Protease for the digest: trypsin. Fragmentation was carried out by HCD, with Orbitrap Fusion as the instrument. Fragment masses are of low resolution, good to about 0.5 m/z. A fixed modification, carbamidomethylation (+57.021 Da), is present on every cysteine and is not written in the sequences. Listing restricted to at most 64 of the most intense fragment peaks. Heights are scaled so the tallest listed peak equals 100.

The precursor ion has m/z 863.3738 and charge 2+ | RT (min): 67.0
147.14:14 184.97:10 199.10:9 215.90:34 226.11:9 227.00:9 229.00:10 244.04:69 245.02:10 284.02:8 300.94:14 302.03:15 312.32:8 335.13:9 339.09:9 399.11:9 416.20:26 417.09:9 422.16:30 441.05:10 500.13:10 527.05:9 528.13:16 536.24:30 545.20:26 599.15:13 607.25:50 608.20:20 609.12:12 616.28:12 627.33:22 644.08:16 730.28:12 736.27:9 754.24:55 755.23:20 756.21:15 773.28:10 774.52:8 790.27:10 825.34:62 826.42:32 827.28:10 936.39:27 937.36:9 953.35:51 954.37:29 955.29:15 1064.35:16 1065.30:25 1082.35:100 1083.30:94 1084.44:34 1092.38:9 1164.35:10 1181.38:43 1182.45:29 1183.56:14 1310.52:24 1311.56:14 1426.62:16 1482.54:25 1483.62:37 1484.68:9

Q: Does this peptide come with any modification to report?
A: No reportable modification.

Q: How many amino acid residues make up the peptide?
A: Its length is 16 residues.

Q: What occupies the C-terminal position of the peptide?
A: K, lysine.

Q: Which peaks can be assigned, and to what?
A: 147.14 (y1+ +K) | 335.13 (y3+ +GM) | 422.16 (y4+ +S) | 536.24 (y5+ +N) | 607.25 (y6+ +A) | 754.24 (y7+ +F) | 825.34 (y8+ +A) | 953.35 (y9+ +Q) | 1082.35 (y10+ +E) | 1181.38 (y11+ +V) | 1310.52 (y12+ +E) | 1482.54 (y14+ +GD) | 244.04 (b2+ +NE) | 300.94 (b3+ +G) | 416.20 (b4+ +D) | 545.20 (b5+ +E) | 644.08 (b6+ +V) | 773.28 (b7+ +E) | 736.27 (y7-H2O+) | 936.39 (y9-NH3+) | 1064.35 (y10-H2O+) | 226.11 (b2-H2O+) | 227.00 (b2-NH3+) | 284.02 (b3-NH3+) | 399.11 (b4-NH3+) | 527.05 (b5-H2O+) | 528.13 (b5-NH3+) | 627.33 (b6-NH3+) | 215.90 (a2+) | 616.28 (a6+) | 417.09 (b4+ iso1) | 608.20 (y6+ iso1) | 826.42 (y8+ iso1) | 937.36 (y9-NH3+ iso1) | 1182.45 (y11+ iso1) | 1311.56 (y12+ iso1)

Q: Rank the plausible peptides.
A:
1. NEGDEVEQAFANSGMK (0.99)

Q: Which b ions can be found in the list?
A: b2, b3, b4, b5, b6 and b7.

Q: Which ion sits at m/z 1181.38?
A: m/z 1181.38 is identified as y11+, representing the last 11 residues (VEQAFANSGMK), charge 1+.

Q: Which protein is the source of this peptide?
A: GMP synthase [glutamine-hydrolyzing] (guaA, D6GQT5), residues 256 to 271.

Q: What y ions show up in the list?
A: y1, y3, y4, y5, y6, y7, y8, y9, y10, y11, y12 and y14.